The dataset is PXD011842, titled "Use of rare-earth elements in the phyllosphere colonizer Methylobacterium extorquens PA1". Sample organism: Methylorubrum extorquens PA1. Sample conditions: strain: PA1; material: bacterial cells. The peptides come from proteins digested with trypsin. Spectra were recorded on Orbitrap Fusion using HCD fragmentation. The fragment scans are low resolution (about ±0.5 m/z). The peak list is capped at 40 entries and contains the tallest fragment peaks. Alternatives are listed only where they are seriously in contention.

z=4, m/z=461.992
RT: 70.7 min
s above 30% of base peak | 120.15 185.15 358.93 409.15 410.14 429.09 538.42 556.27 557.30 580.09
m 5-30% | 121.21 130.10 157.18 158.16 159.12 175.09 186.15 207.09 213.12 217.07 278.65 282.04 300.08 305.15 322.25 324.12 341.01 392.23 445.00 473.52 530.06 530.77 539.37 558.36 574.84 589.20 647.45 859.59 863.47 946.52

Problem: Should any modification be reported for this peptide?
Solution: No.

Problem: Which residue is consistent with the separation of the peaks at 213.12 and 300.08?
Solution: A residue mass of 87.03, that of serine (S), matches the observed gap of 86.96.

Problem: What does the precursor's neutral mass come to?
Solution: Result 1843.939 Da; calc: (m/z − 1.00728) × 4.

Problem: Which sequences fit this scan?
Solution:
#1 VLSVHHWTDTLFSFR: 0.99

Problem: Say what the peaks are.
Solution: y1 at 175.09, y2 at 322.25, y3 at 409.15, y4 at 556.27, y4++ at 278.65, b2 at 213.12, b3 at 300.08, b9++ at 538.42, b10++ at 589.20, y2-NH3 at 305.15, a2 at 185.15, imm F at 120.15, imm W at 159.12, y3 isotope at 410.14

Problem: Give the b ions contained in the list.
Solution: b2, b3, b9 and b10.

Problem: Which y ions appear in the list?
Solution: y1, y2, y3 and y4.

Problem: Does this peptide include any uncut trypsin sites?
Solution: Zero missed sites.